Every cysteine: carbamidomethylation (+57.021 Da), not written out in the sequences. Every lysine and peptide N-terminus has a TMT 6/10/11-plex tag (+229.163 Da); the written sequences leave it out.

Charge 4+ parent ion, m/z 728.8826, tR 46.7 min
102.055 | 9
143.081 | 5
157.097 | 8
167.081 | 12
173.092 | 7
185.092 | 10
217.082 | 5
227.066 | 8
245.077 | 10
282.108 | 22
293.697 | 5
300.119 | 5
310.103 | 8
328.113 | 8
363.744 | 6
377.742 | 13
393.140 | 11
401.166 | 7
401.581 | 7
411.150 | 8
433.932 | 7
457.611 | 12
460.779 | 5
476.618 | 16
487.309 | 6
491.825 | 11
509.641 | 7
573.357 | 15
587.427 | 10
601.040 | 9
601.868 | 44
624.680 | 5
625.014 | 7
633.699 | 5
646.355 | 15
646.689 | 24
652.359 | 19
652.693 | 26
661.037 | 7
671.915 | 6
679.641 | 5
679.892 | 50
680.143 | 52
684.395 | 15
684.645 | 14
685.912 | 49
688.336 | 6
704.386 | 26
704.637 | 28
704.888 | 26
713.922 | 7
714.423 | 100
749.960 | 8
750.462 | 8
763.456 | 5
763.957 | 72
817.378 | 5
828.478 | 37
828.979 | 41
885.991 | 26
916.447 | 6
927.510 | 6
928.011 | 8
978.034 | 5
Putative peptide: SIRPAPS(ph)IKS(ph)LLDVEGEQQAR (highly likely, 90%)
Chemical formula: C114[13C]8H210N32[15N]2O43P2
Calculated mass: 2911.4975 Da
Intensity explained: 13%
Backbone bonds with an ion: 5 of 20
Organism: Danio rerio
Measured neutral mass: 2911.501 Da
Residues whose order the peaks leave open: S1-R3, P4-A5, P6-D13, G16-R21
Marked peaks: 102.055 imm(E) | 293.697 b3++ | 377.742 b5++ | 460.779 b7-H3PO4++ | 688.336 y6 | 704.386 prec-H3PO4++++ | 704.637 prec-H3PO4++++ 13C | 704.888 prec-H3PO4++++ 13C2 | 817.378 y7 | 916.447 y8

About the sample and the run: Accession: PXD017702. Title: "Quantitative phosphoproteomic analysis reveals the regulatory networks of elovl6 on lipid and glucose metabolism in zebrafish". The sample was prepared from Danio rerio. The study asks how loss of the fatty acid elongase elovl6 rewires lipid and glucose metabolism in zebrafish liver. Livers of wild-type and elovl6 knockout fish (three fish pooled per sample, three samples per genotype) were analysed by transcriptomics, TMT proteomics and TMT phosphoproteomics. These runs are high-pH fractions of one TMT-labelled, phosphopeptide-enriched pool holding both genotypes. The sample: material: liver; extract: IMAC phosphopeptide enrichment; tmt mix: wild type and elovl6 knockout livers. Cleaved with trypsin. Fragmentation was carried out by HCD, with Q Exactive Plus as the instrument.